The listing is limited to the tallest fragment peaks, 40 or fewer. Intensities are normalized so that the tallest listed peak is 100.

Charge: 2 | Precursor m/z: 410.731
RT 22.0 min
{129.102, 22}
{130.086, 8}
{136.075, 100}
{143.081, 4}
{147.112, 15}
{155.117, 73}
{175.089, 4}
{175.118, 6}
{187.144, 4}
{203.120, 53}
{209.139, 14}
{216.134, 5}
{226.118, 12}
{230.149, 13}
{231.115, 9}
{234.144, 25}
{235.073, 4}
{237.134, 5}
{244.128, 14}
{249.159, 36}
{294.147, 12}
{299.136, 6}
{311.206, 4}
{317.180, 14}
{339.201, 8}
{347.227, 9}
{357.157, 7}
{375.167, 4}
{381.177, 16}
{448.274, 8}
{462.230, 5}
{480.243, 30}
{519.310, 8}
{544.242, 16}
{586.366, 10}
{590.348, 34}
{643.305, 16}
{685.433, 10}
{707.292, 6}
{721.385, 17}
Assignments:
m/z 147.11: y1 +K
m/z 234.14: y2 +S
m/z 347.23: y3 +I
m/z 448.27: y4 +T
m/z 519.31: y5 +A
m/z 590.35: y6 +A
m/z 721.39: y7 +M
m/z 231.12: b2 +VM
m/z 129.10: y1-H2O
m/z 130.09: y1-NH3
m/z 216.13: y2-H2O
m/z 203.12: a2
m/z 226.12: internal AAT-H2O
m/z 244.13: internal AAT
m/z 375.17: internal MAAT
What it could be:
1) VMAATISK	0.99
PTMs: none
Chemical formula: C35H65N9O11S
Matched intensity: 37%
From protein: Mitogen-activated protein kinase kinase kinase 15 (Map3k15, A2AQW0)
Position in protein: 1072-1079
Neutral mass: 819.447 Da
Residues whose order the peaks leave open: none

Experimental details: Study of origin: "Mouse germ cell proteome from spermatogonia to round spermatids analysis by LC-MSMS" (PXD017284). Sample origin: Mus musculus. Proteomic profiling of mouse male germ cells isolated at nine sub-stages of spermatogenesis, from spermatogonia through meiosis to round spermatids. Each sample's peptides were split into five high-pH fractions and each fraction was analysed three times. Protease used: trypsin. Fragmentation was carried out by HCD, with Q Exactive HF as the instrument.